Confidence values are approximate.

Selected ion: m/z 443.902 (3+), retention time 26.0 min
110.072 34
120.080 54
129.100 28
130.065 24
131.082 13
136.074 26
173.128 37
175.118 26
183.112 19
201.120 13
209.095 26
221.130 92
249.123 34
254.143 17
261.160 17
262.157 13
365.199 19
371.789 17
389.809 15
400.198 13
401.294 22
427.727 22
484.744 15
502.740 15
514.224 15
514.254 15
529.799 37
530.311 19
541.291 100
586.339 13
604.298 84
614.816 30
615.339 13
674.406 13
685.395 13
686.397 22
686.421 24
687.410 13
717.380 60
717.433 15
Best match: TFINHISENVR
Match confidence: firm, 99%
Also possible: nothing close
Modified residues: none
Elemental formula: C58H92N18O18
Bond coverage: 7 of 10
Observed mass: 1328.684 Da
Residues whose order the peaks leave open: S7-V10
Labelled peaks:
110.072  imm H
120.080  imm F
173.128  internal IS-28
175.118  y1
183.112  internal IS-18
201.120  internal IS
221.130  a2
249.123  b2
261.160  internal FI
427.727  y7^2
484.744  y8^2
541.291  y9^2
604.298  y5
614.816  y10^2
717.380  y6

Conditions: Species sampled: Cannabis sativa. Conditions of this sample: material: hypocotyl; treatment: cadmium + silicon. Proteins were digested with trypsin. Acquired on TripleTOF 6600 with CID.